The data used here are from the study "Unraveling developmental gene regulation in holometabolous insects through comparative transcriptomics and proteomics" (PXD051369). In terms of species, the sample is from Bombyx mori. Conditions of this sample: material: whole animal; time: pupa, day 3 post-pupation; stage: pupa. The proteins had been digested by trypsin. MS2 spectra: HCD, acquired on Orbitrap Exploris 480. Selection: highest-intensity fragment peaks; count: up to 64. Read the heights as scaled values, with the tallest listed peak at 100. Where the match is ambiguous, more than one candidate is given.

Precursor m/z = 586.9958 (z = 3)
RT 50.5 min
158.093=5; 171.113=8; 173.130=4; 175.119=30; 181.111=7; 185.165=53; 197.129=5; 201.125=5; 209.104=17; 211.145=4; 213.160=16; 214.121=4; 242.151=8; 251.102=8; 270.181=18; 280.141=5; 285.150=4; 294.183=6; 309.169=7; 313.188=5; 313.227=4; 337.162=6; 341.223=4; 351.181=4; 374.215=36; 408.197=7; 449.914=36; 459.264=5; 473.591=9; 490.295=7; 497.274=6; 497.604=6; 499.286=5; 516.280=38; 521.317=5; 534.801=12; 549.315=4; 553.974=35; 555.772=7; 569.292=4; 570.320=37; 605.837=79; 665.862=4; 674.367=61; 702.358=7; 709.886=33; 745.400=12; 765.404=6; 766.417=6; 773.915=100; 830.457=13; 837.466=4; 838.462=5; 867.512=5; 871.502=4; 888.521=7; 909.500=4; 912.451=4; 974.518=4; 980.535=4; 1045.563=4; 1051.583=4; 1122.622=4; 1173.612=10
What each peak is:
158.093  y1-NH3+
171.113  LG internal
175.119  y1+
181.111  AH-CO internal
185.165  a2+
209.104  AH internal
213.160  b2+
214.121  AAA internal
242.151  LGA internal
270.181  b3+
280.141  AAH internal
313.188  LGAA internal
337.162  GAAH internal
341.223  b4+
351.181  AAHA internal
374.215  y4+
497.274  y16+++
497.604  y16+++ isotope
499.286  y10++
516.280  y17+++
521.317  a6+
534.801  y11++
549.315  b6+
553.974  y18+++
570.320  y12++
605.837  y13++
674.367  y14++
709.886  y15++
745.400  y16++
765.404  y17-NH3++
773.915  y17++
830.457  y18++
837.466  y8-H2O+
838.462  y8-NH3+
909.500  y9-NH3+
980.535  y10-NH3+
Ranked matches: {"VLGAAHAAAAALRPDGAAR": "firm, 99%"}
PTMs: none | Precursor error: +0.4 ppm | Backbone bonds with an ion: 11 of 18 | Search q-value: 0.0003 | Measured neutral mass: 1757.966 Da | Residues the ladder does not order: A10-D15, G16-A18